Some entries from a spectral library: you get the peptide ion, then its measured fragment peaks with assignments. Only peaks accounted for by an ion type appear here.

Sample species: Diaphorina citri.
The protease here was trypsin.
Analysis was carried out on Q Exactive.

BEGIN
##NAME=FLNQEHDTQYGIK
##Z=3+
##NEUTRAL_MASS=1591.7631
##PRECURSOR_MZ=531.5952
- 110.071=17 immonium H
- 120.081=100 immonium F
- 129.102=33 y1-H2O
- 130.086=14 y1-NH3
- 136.075=15 immonium Y
- 147.113=18 y1
- 233.164=31 a2
- 243.108=8 internal NQ
- 261.159=6 b2
- 317.217=8 y3
- 480.279=3 y4
- 481.238=7 y8^2
- 536.758=4 y9-H2O^2
- 666.809=18 y11^2
- 723.345=13 y12^2
- 824.420=10 y7
- 961.474=10 y8
- 1090.521=6 y9
END
ID confidence: 99%

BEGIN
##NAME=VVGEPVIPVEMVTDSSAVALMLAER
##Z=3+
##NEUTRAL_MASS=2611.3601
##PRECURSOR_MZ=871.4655
- 199.143=22 b2
- 258.145=19 internal SAV
- 286.140=29 internal VGE
- 304.163=28 y2
- 310.213=46 internal PVI
- 326.170=43 internal EPV
- 357.213=23 a4
- 375.199=42 y3
- 383.196=24 internal VGEP
- 385.207=43 b4
- 488.282=32 y4
- 556.281=40 internal PVEMV
- 619.328=54 y5
- 694.415=86 b7
- 732.411=67 y6
- 803.447=100 y7
- 902.510=73 y8
- 973.547=54 y9
- 1363.679=35 y13
- 1364.692=55 y13 M+1
END
ID confidence: 99%